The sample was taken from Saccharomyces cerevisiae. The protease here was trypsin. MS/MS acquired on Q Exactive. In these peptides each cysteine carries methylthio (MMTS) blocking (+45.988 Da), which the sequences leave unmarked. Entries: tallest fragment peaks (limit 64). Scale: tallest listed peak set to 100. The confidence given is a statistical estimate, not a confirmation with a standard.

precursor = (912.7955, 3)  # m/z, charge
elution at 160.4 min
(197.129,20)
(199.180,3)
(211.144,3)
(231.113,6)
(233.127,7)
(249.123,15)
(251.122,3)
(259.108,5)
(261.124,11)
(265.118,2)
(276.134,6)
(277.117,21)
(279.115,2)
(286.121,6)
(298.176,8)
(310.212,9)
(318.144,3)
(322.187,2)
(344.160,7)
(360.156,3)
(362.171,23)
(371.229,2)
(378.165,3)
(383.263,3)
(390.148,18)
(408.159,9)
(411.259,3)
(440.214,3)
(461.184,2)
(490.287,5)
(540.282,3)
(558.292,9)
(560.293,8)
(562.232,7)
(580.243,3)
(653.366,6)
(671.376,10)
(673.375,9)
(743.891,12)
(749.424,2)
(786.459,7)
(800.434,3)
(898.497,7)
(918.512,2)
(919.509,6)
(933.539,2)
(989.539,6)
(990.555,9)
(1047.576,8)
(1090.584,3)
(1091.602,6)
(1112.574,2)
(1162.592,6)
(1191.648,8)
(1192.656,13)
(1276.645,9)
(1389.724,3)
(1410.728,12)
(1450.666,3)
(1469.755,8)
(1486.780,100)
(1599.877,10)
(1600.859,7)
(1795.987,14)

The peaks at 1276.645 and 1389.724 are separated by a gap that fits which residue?
Measured gap 113.079 versus residue mass 113.084: a match to leucine or isoleucine (L/I).

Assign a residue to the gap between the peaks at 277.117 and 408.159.
The spacing of 131.042 matches methionine (M), whose residue mass is 131.040.

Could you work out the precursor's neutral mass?
Applying (m/z − 1.00728) × 3 yields 2735.365 Da.

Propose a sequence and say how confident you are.
EFMATPYTPVIPINDNFIITHFR (99%)

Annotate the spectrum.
[(197.13, "int(PV)"), (211.14, "int(IP)"), (233.13, "int(PY-CO)"), (249.12, "a2"), (251.12, "int(FM-CO)"), (259.11, "b2-H2O"), (261.12, "int(PY)"), (265.12, "int(YT)"), (277.12, "b2"), (279.12, "int(FM)"), (298.18, "int(TPV)"), (310.21, "int(PVI)"), (322.19, "y2"), (344.16, "int(TPY-H2O)"), (362.17, "int(TPY)"), (390.15, "b3-H2O"), (408.16, "b3"), (411.26, "int(TPVI)"), (440.21, "int(PIND)"), (461.18, "b4-H2O"), (558.29, "int(PYTPV)"), (560.29, "y4"), (562.23, "b5-H2O"), (580.24, "b5"), (671.38, "int(PYTPVI)"), (673.38, "y5"), (743.89, "y12²⁺"), (786.46, "y6"), (800.43, "y13²⁺"), (898.50, "y15²⁺"), (933.54, "y7"), (1047.58, "y8"), (1162.59, "y9"), (1276.65, "y10"), (1389.72, "y11"), (1469.76, "y12-NH3"), (1486.78, "y12"), (1599.88, "y13"), (1795.99, "y15")]

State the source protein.
ER membrane protein complex subunit 1 (EMC1, P25574), residues 655 to 677.

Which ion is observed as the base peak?
That's y12 at m/z 1486.780, in other words the last 12 residues (PINDNFIITHFR), charge 1+.

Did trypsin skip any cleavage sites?
It has none.

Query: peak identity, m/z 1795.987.
The ion y15 accounts for m/z 1795.987: the last 15 residues (PVIPINDNFIITHFR), charge 1+.